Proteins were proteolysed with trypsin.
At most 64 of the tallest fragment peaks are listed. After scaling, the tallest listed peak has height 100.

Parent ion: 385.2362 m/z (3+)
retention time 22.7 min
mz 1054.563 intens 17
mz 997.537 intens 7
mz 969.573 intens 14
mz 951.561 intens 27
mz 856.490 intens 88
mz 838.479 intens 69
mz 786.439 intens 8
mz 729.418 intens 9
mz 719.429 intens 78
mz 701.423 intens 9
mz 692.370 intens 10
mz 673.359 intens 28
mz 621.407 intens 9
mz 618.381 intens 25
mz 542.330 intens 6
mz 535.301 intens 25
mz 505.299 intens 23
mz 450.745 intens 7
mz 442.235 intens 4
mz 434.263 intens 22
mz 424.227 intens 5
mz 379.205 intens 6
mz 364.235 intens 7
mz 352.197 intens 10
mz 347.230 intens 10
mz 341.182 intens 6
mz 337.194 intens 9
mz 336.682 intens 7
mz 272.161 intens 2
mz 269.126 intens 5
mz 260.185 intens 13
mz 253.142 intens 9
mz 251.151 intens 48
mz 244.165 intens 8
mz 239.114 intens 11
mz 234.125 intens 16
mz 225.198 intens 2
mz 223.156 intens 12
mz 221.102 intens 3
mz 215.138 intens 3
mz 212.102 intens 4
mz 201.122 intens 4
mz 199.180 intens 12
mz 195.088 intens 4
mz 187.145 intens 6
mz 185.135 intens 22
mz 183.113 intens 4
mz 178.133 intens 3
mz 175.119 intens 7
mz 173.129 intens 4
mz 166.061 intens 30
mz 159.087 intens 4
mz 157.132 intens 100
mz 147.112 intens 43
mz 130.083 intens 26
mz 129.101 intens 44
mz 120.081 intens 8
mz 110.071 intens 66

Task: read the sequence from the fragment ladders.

Converting the precursor at m/z 385.2362 (3+) to neutral mass gives 1152.687 Da.

Take water plus a proton (19.018) as the start and read the y series from the C-terminus:
y1 147.112: +128.094 = K
y3 347.230: +200.118 = perhaps L/I + S, or T + V (order unknown)
y4 434.263: +87.033 = S
y5 505.299: +71.036 = A
y6 618.381: +113.082 = L/I
y7 719.429: +101.048 = T
y8 856.490: +137.061 = H
y9 969.573: +113.083 = L/I
MH+ - last y ion: 184.12 = perhaps A + L/I (order unknown)

Together the steps give [gap 184.12]LHTLAS[gap 200.118]K, with each open stretch written as its mass. Read L as L or I.

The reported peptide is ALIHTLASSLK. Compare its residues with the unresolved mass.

Gap 184.12 -> AL (184.121)
Gap 200.118 -> SL (200.116)
Total: 1152.687 Da calculated, 1152.687 Da from the precursor.

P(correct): 98%
Peak assignments:
m/z 110.071: imm. H
m/z 129.101: y1-H2O+
m/z 147.112: y1+
m/z 157.132: a2+
m/z 173.129: SL-CO internal
m/z 183.113: SL-H2O internal
m/z 187.145: TL-CO internal
m/z 201.122: SL internal
m/z 215.138: TL internal
m/z 221.102: HT-H2O internal
m/z 223.156: IH-CO internal
m/z 239.114: HT internal
m/z 251.151: IH internal
m/z 272.161: LAS internal
m/z 347.230: y3+
m/z 352.197: IHT internal
m/z 364.235: LIH internal
m/z 434.263: y4+
m/z 505.299: y5+
m/z 618.381: y6+
m/z 701.423: y7-H2O+
m/z 719.429: y7+
m/z 838.479: y8-H2O+
m/z 856.490: y8+
m/z 951.561: y9-H2O+
m/z 969.573: y9+